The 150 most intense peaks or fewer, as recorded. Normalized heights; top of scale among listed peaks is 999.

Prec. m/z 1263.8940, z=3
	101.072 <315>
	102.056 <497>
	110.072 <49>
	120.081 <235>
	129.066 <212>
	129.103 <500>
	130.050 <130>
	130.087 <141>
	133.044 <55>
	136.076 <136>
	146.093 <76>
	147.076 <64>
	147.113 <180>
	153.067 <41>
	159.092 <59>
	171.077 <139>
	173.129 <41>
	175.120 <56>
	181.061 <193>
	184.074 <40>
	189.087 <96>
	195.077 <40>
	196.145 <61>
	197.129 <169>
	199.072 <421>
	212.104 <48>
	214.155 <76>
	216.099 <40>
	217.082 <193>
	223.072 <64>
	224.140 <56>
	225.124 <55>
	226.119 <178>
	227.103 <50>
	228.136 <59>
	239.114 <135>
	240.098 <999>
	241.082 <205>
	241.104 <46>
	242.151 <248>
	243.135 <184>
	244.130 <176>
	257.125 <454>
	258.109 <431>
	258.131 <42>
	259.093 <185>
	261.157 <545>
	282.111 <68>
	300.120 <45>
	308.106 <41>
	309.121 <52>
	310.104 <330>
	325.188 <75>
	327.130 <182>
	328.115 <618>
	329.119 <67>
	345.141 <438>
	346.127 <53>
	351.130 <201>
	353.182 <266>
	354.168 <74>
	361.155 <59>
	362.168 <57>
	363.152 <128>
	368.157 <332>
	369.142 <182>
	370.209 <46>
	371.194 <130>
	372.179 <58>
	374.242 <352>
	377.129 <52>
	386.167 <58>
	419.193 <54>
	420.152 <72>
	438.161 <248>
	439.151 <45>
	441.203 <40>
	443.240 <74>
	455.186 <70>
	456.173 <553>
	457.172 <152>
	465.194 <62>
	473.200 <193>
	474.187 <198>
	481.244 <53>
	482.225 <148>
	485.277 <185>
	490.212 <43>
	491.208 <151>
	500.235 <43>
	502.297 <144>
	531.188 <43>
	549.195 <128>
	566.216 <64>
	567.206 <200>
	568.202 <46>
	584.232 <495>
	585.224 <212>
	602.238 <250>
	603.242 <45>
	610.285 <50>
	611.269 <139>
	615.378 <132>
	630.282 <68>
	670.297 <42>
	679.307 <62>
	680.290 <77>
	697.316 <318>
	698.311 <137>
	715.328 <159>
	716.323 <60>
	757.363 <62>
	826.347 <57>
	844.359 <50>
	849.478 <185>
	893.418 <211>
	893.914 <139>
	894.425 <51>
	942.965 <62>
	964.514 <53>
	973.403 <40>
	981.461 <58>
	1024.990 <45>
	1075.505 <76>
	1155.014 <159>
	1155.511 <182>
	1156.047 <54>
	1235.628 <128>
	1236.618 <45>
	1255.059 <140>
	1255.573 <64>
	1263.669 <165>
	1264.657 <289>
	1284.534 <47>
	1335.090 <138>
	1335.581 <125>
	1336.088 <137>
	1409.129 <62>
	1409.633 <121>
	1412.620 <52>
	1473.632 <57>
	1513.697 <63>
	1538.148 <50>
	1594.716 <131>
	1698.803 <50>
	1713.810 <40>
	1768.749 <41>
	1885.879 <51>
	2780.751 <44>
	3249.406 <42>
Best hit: ESEQQLEEFC(+57.02)SIC(+57.02)TYVSGQYDRDDSFLQLNK picked at isotope +1 (less likely); or ESEQQLEEFC(+57.02)SIC(+57.02)TYVSGQ(+0.98)YDRDDSFLQLNK (less likely)
Deamidation and a 13C precursor both add about 1 Da.
Fragment annotation, taking the likeliest candidate: [(240.098, "internal-EQ-H2O"), (328.115, "b3-H2O+"), (456.173, "b4-H2O+"), (261.157, "y2+"), (129.103, "y1-H2O+"), (102.056, "a1+"), (584.232, "b5-H2O+"), (257.125, "internal-QQ"), (345.141, "internal-SEQ"), (258.109, "internal-EQ"), (199.072, "b2-H2O+"), (374.242, "y3+"), (368.157, "internal-EQQ-H2O"), (697.316, "b6-H2O+"), (101.072, "immonium Q"), (353.182, "internal-QLE-H2O"), (602.238, "b5+"), (242.151, "internal-QL"), (120.081, "immonium F"), (585.224, "b5-NH3+"), (893.418, "y15++"), (241.082, "internal-EE-H2O"), (474.187, "b4+"), (217.082, "b2+"), (473.200, "internal-SEQQ"), (485.277, "y4-NH3+"), (849.478, "y7+"), (259.093, "internal-EE"), (243.135, "y4-NH3++"), (327.130, "internal-SEQ-H2O"), (1155.511, "y19++ iso1"), (147.113, "y1+"), (244.130, "y2-NH3+"), (715.328, "b6+"), (1155.014, "y19++"), (457.172, "b4-H2O+ iso1"), (502.297, "y4+"), (130.087, "y1-NH3+"), (1255.059, "y21++"), (893.914, "y15++ iso1"), (1335.090, "y22++"), (1336.088, "y22++ iso2"), (136.076, "immonium Y"), (615.378, "y5+"), (371.194, "internal-QLE"), (1235.628, "y10+"), (1335.581, "y22++ iso1"), (189.087, "a2+"), (214.155, "internal-QL-CO"), (329.119, "b3-H2O+ iso1"), (1513.697, "y12+"), (942.965, "y16++"), (757.363, "y12++"), (361.155, "internal-C(+57.02)SI"), (228.136, "internal-LN"), (386.167, "internal-EQQ"), (826.347, "b7-H2O+"), (133.044, "immonium C(cam)"), (346.127, "b3+"), (964.514, "y8+"), (844.359, "b7+"), (1698.803, "y14+"), (241.104, "internal-EQ-H2O iso1"), (370.209, "internal-QQL"), (603.242, "b5+ iso1"), (500.235, "internal-QLEE"), (258.131, "internal-QQ iso1"), (308.106, "internal-FC(+57.02)"), (973.403, "b8+")]

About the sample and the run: The sample was sourced from Neurospora crassa. Conditions of this sample: strain: FGSC 2489; genotype: wild type; medium: Vogel's salts, pre-grown on 2% sucrose; treatment: cellobiose; dose: 0.5%; time: 2 minute. Proteolytic enzyme: trypsin. Spectra were acquired on Q Exactive.